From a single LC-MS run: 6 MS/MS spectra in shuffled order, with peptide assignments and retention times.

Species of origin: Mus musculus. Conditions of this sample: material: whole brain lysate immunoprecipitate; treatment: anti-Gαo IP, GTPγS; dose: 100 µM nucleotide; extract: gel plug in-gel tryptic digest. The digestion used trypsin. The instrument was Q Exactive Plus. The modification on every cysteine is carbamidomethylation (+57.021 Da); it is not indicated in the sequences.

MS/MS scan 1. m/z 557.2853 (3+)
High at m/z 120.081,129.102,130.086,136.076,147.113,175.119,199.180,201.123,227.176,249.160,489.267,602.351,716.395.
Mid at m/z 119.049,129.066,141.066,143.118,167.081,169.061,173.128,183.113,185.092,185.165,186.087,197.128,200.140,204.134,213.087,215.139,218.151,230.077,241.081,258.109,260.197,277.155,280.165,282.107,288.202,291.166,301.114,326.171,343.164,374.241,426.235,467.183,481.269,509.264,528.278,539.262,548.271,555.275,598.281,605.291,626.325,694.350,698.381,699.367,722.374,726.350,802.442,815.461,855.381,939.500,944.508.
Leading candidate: ANDPSLQEVNLN[Deamidated]NIK [high]
Identified fragments:
129.10	y1-H2O
130.09	y1-NH3
147.11	y1
169.06	b2-NH3
186.09	b2
260.20	y2
301.11	b3
343.16	int. EVN
374.24	y3
426.24	int. PSLQ
467.18	b5-H2O
489.27	y4
528.28	y9-NH3++
555.28	int. PSLQE
598.28	b6
602.35	y5
699.37	y6-NH3
716.40	y6
815.46	y7
855.38	b8
944.51	y8
Eluted at 93.8 min

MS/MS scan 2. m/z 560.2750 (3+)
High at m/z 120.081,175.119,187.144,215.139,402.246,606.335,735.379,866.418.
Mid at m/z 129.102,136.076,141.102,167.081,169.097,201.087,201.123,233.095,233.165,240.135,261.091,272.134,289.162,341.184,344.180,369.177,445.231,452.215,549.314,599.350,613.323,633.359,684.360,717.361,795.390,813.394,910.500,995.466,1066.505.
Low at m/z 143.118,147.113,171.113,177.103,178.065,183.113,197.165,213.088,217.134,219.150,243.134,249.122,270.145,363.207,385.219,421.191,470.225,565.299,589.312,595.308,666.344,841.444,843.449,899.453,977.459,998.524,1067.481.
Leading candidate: TLETPAAQ[Deamidated]MEGFLNR [very high]
Identified fragments:
120.08	Imm-F
141.10	int. PA-CO
169.10	int. PA
175.12	y1
187.14	a2
201.09	int. AQ[Deamidated]
215.14	b2
233.10	int. Q[Deamidated]M-CO
240.14	int. PAA
243.13	int. LE
261.09	int. Q[Deamidated]M
270.15	int. TPA
272.13	y2-NH3
289.16	y2
341.18	int. TPAA
344.18	b3
369.18	int. PAAQ[Deamidated]
385.22	y3-NH3
402.25	y3
445.23	b4
549.31	y4
589.31	y5-NH3
595.31	b6-H2O
606.34	y5
613.32	b6
666.34	b7-H2O
684.36	b7
717.36	y6-H2O
735.38	y6
795.39	b8-H2O
813.39	b8
866.42	y7
977.46	y8-H2O
995.47	y8
1066.51	y9
Eluted at 145.9 min

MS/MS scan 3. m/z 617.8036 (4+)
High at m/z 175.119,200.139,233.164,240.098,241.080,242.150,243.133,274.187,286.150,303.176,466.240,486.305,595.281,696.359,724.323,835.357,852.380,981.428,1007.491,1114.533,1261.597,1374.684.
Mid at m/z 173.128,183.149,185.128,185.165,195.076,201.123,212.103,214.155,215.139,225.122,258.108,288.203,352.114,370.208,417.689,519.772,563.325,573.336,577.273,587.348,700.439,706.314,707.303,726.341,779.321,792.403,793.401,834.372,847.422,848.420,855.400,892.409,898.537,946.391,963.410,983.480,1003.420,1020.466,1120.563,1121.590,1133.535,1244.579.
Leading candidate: LQQLFN[Deamidated]HTMFILEQEEYQR [high]
Identified fragments:
175.12	y1
214.16	a2
215.14	int. LE-CO
225.12	b2-NH3
240.10	int. EQ-H2O
242.15	b2
243.13	int. LE
258.11	int. EQ
286.15	y2-NH3
303.18	y2
370.21	b3
417.69	y6-H2O++
466.24	y3
577.27	y4-H2O
595.28	y4
706.31	y5-H2O
707.30	y5-NH3
724.32	y5
834.37	y6-H2O
835.36	y6-NH3
852.38	y6
963.41	y7-H2O
981.43	y7
1114.53	b9
1244.58	b10-NH3
1261.60	b10
1374.68	b11
Eluted at 152.0 min

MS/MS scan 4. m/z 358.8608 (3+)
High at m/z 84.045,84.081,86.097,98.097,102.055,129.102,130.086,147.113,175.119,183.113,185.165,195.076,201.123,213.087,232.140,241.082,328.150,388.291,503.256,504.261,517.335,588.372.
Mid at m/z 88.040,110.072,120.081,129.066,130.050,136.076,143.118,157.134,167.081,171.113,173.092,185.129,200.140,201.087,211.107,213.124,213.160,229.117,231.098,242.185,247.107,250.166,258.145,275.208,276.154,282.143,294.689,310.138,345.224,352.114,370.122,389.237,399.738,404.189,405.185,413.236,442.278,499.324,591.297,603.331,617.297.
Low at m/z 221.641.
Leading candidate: EEEVAKLEK [very high]
Identified fragments:
84.05	Imm-E-H2O
84.08	Imm-K-NH3
86.10	Imm-L/I
102.06	a1
129.10	y1-H2O
130.09	y1-NH3
147.11	y1
231.10	a2
241.08	b2-H2O
250.17	y4-H2O++
258.15	y2-H2O
276.15	y2
294.69	y5++
370.12	b3-H2O
389.24	y3
399.74	y7-H2O++
499.32	y4-H2O
517.34	y4
588.37	y5
Eluted at 35.7 min

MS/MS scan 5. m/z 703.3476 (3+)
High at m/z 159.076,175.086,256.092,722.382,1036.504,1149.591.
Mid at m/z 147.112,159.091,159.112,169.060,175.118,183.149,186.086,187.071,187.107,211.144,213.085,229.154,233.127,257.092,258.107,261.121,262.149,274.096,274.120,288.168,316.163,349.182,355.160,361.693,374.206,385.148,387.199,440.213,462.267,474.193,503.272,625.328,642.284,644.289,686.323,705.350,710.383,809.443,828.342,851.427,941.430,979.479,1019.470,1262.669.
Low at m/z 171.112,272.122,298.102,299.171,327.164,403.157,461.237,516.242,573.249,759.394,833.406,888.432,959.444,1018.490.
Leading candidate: DASVAEAW[Oxidation]LLGQEPYLSSR [high]
Identified fragments:
159.08	a2
159.09	Imm-W
159.11	int. SV-CO
169.06	b2-H2O
171.11	int. VA
175.12	y1
186.09	int. GQ
187.07	b2
187.11	int. SV
233.13	int. PY-CO
256.09	b3-H2O
258.11	int. QE
261.12	int. PY
262.15	y2
272.12	int. AEA
274.12	int. AW[Oxidation]
288.17	int. W[Oxidation]L-CO
299.17	int. LGQ
316.16	int. W[Oxidation]L
349.18	y3
355.16	b4-H2O
361.69	y6++
374.21	int. PYL
385.15	int. EAW[Oxidation]-H2O
387.20	int. AW[Oxidation]L
403.16	int. EAW[Oxidation]
461.24	int. PYLS
462.27	y4
516.24	int. EAW[Oxidation]L
573.25	b6
625.33	y5
644.29	b7
705.35	y6-NH3
722.38	y6
759.39	y13-H2O++
828.34	b8-H2O
833.41	y7-H2O
851.43	y7
941.43	b9-H2O
959.44	b9
979.48	y8
1018.49	y9-H2O
1019.47	y9-NH3
1036.50	y9
1149.59	y10
1262.67	y11
Eluted at 146.2 min

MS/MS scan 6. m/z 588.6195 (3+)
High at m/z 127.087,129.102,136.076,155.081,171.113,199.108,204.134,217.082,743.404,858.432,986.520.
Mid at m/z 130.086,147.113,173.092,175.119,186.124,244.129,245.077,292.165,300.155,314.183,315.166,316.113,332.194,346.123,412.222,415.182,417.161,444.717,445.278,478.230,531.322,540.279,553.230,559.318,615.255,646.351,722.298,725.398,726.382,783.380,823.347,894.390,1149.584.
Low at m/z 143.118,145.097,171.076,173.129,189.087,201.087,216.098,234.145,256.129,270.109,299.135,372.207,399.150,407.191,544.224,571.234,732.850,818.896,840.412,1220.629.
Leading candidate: [Delta:H(2)C(2)]-TATDEAYKDPSNLQGK [high]
Identified fragments:
129.10	y1-H2O
130.09	y1-NH3
136.08	Imm-Y
145.10	int. AT-CO
147.11	y1
155.08	int. AT-H2O
171.11	a2
173.09	int. AT
186.12	y2-H2O
189.09	int. TD-CO
199.11	b2
201.09	int. EA
204.13	y2
217.08	int. TD
244.13	int. KD
245.08	int. DE
292.17	int. YK
299.14	int. PSN
300.16	b3
314.18	y3-H2O
315.17	y3-NH3
316.11	int. DEA
332.19	y3
346.12	int. TDE
372.21	y7++
407.19	int. YKD
412.22	int. PSNL
415.18	b4
417.16	int. ATDE
445.28	y4
478.23	int. AYKD
540.28	int. PSNLQ
544.22	b5
559.32	y5
615.26	b6
646.35	y6
725.40	y7-H2O
726.38	y7-NH3
732.85	y13++
743.40	y7
783.38	y14++
818.90	y15++
840.41	y8-H2O
858.43	y8
986.52	y9
1149.58	y10
1220.63	y11
Eluted at 51.6 min